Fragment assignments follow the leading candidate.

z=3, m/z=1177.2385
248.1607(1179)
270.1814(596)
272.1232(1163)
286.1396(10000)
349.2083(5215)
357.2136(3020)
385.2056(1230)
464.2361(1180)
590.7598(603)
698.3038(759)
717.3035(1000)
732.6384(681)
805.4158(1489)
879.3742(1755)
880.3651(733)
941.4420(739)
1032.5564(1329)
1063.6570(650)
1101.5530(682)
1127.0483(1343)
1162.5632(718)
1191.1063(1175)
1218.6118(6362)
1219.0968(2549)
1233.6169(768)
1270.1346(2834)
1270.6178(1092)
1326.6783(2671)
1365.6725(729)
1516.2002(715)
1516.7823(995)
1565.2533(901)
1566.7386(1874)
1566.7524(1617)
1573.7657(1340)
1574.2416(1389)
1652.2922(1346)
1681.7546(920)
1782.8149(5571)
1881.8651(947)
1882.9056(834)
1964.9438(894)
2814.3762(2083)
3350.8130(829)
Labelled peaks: y2 (248.1607) | y3 (349.2083) | y4 (464.2361) | y7 (805.4158) | y9 (1032.5564) | y11 (1218.6118) | y12 (1365.6725) | y14 (1566.7524) | y15 (1681.7546) | y16 (1782.8149) | y17 (1881.8651) | y17^2 (941.4420) | y23^2 (1219.0968) | y26 (2814.3762) | b3 (286.1396) | b4 (385.2056) | b8 (879.3742) | b7-18 (698.3038) | a4 (357.2136) | int IGV (270.1814) | int GVD (272.1232)
Best match: DIGVDSEYLTGKEAGIVTDSNFGEARPLMDTTK
Reliability: confident
Next best: none found
Mods: none
Intensity explained: 66%
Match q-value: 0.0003
Protein: Aspartokinase (thrA, A0A060HPC4)
Residues: 142-174
Protein's organism: Nitrososphaera viennensis
Observed mass: 3528.694 Da
Residues whose order the peaks leave open: D1-G3, D5-E7, L9-T10, G11-I16, S20-N21, G23-E24, A25-R26, P27-M29, T32-K33

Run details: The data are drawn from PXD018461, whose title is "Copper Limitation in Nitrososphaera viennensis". Source species: Nitrososphaera viennensis EN76. The sample: strain: EN76; material: cells; treatment: copper limitation (TETA chelator); time: 13 days; extract: TRIzol protein extract. Proteins were cut into peptides with trypsin. The experiment used Q Exactive Plus as its mass spectrometer. Processing: isotope clusters collapsed and converted to charge 1; other peaks left as measured.